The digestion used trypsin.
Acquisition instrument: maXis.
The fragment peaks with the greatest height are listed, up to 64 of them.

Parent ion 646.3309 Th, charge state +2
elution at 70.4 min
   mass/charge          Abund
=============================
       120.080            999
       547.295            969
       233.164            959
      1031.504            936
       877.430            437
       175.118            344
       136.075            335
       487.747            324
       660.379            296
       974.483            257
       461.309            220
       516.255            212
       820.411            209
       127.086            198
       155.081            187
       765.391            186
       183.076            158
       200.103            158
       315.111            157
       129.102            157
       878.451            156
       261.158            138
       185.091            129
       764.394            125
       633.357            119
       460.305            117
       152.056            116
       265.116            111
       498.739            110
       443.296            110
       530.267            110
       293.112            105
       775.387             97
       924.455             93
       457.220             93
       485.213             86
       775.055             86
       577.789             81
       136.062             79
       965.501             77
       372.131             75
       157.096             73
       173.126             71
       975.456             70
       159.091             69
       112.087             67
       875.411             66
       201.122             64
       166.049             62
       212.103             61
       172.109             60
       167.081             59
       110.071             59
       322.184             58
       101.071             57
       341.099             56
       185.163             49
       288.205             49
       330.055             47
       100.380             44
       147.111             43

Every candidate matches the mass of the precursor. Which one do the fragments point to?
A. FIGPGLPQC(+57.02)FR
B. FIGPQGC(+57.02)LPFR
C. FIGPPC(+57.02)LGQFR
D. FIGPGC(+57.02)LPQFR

D
Matched b and y ion counts: 9 for A, 8 for B, 8 for C and 11 for D.

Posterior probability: 99%
Interpreted peaks:
101.071,immonium Q
112.087,immonium R-NH3
120.080,immonium F
127.086,int. GP-CO
155.081,int. GP
175.118,y1
212.103,int. GPG
233.164,a2
261.158,b2
315.111,int. PGC(+57.02)
322.184,y2
372.131,int. GPGC(+57.02)
487.747,y8^2
516.255,y9^2
530.267,y4-NH3
547.295,y4
660.379,y5
820.411,y6
877.430,y7
974.483,y8
1031.504,y9